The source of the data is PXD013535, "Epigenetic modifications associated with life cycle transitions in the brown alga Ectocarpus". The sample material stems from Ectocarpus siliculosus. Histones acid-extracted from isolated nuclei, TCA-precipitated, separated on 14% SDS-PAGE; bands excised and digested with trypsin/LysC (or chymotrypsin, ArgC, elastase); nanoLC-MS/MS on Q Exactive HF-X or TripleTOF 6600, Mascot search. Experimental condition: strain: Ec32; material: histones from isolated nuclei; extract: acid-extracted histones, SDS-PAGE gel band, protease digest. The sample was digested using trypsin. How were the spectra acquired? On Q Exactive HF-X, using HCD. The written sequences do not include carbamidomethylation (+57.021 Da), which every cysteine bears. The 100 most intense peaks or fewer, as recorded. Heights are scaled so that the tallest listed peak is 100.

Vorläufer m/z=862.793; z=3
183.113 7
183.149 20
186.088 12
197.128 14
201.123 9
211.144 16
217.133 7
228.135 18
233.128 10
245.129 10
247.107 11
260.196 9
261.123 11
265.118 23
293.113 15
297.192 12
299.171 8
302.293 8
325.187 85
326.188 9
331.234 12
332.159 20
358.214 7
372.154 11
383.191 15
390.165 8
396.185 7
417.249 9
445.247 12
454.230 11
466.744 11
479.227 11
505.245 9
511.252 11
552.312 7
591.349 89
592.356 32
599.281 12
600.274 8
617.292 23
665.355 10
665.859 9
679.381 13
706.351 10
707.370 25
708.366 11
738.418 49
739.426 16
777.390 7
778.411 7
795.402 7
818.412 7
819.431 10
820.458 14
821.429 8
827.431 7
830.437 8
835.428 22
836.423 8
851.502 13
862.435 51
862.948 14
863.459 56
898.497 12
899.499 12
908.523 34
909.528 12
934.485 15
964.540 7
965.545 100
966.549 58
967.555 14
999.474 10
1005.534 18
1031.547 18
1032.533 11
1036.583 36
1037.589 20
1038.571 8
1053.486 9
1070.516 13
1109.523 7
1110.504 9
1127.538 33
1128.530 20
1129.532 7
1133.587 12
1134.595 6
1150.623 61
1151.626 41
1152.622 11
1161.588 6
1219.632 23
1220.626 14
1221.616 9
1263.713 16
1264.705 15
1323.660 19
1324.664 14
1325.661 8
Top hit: EYPLNPLGDAGPVINAGGLFPYAIK
How sure: secure
Chemical formula: C122H184N28O34 | Calculated monoisotopic mass: 2585.3530 Da | Intensity explained: 66% | Bond coverage: 17 of 24 | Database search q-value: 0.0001 | Taxon: Ectocarpus siliculosus | Measured neutral mass: 2585.357 Da
What each peak is:
mz,ion
260.196,y2
331.234,y3
591.349,y5
738.418,y6
851.502,y7
908.523,y8
965.545,y9
1036.583,y10
1150.623,y11
1263.713,y12
293.113,b2
390.165,b3
617.292,b5
827.431,b7
999.474,b9
1070.516,b10
1127.538,b11
1323.660,b13
372.154,b3-18
599.281,b5-18
1053.486,b10-17
1109.523,b11-18
1110.504,b11-17
265.118,a2
183.149,int PL-28
186.088,int NA
197.128,int PV
211.144,int PL
217.133,int FP-28
228.135,int LN
233.128,int YP-28
245.129,int FP
261.123,int YP
299.171,int INA
325.187,int PLN
332.159,int PYA
358.214,int LFP
383.191,int PLGD
445.247,int PYAI
454.230,int PLGDA
479.227,int FPYA
511.252,int PLGDAG
552.312,int PVINAG
326.188,int PLN+i
592.356,y5+i
739.426,y6+i
909.528,y8+i
966.549,y9+i
967.555,y9+2i
1037.589,y10+i
1151.626,y11+i
1152.622,y11+2i
1324.664,b13+i
1325.661,b13+2i